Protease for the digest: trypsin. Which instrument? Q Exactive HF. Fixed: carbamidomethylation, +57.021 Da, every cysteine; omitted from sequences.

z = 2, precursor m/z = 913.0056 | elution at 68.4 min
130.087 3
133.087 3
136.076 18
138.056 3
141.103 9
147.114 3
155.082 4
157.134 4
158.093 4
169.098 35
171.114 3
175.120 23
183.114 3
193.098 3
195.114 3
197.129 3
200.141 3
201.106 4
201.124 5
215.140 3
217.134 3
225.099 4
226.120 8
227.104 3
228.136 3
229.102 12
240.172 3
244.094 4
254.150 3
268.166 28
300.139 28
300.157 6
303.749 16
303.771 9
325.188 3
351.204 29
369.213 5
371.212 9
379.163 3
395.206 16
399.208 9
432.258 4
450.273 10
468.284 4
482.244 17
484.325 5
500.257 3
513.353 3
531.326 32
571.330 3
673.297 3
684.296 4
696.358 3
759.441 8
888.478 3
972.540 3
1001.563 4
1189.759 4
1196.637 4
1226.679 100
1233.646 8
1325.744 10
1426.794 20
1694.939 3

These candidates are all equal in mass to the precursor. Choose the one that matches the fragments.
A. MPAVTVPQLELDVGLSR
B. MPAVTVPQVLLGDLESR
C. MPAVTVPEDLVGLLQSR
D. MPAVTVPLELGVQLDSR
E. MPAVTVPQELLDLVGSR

A = MPAVTVPQLELDVGLSR.

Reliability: 99%
Explained peaks: y_11 = 1226.679, int. PA = 169.098, y_5 = 531.326, int. PAV = 268.166, b_3 = 300.139, y_1 = 175.120, y_13 = 1426.794, b_5-H2O = 482.244, b_2 = 229.102, y_12 = 1325.744, a_4 = 371.212, int. PA-CO = 141.103, b_4 = 399.208, int. PQ = 226.120, y_7 = 759.441, int. VT = 201.124, int. PAVT = 369.213, y_4 = 432.258, y_1-NH3 = 158.093, a_2 = 201.106, int. PAVTV = 468.284, y_9 = 1001.563, int. VP = 197.129, int. VT-H2O = 183.114, int. VPQ = 325.188, int. AV = 171.114, int. PQLELD = 696.358, y_8 = 888.478, b_5 = 500.257